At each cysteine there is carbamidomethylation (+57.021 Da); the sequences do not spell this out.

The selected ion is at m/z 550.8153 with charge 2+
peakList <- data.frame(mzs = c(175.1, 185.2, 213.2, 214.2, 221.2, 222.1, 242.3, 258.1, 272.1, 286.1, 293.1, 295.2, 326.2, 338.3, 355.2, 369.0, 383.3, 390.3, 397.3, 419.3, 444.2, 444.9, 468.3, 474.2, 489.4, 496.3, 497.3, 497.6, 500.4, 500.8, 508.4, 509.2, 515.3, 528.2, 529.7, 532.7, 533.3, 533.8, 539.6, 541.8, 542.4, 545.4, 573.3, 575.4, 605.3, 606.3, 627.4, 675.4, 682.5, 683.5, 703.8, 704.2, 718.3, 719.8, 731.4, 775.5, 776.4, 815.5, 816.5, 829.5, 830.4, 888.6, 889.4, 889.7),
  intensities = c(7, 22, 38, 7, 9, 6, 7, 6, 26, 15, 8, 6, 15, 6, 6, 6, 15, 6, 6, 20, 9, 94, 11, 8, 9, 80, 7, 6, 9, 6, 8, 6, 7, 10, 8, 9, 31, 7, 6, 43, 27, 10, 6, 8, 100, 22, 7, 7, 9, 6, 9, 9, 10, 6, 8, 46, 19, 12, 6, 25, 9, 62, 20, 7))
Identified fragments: 175.1 y1; 272.1 y2; 419.3 y3; 605.3 y4; 718.3 y5; 775.5 y6; 888.6 y7; 444.9 y7^2; 213.2 b2; 326.2 b3; 383.3 b4; 496.3 b5; 682.5 b6; 829.5 b7; 185.2 a2; 541.8 precursor-H2O^2; 497.3 b5 13C; 606.3 y4 13C; 776.4 y6 13C; 830.4 b7 13C; 889.4 y7 13C
Best candidate: IVLGLWM[Oxidation]PR - 99%
Elemental formula: C52H85N13O11S | Calculated mass: 1099.6212 Da | Intensity explained: 65% | Backbone bonds with an ion: 7 of 8 | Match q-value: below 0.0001 | Protein's organism: Prymnesium parvum | Precursor neutral mass: 1099.616 Da | Residues whose order the peaks leave open: I1-V2

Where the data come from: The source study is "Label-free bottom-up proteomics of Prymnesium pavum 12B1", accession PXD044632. Sample source (organism): Prymnesium parvum. Conditions of this sample: strain: 12B1; material: lyophilized cell pellet; extract: tryptic peptides (urea/SDS lysate). The peptides come from proteins digested with trypsin. The instrument in this experiment was Orbitrap Fusion; ions were fragmented by CID. MS2 resolution: low (0.5 m/z tolerance).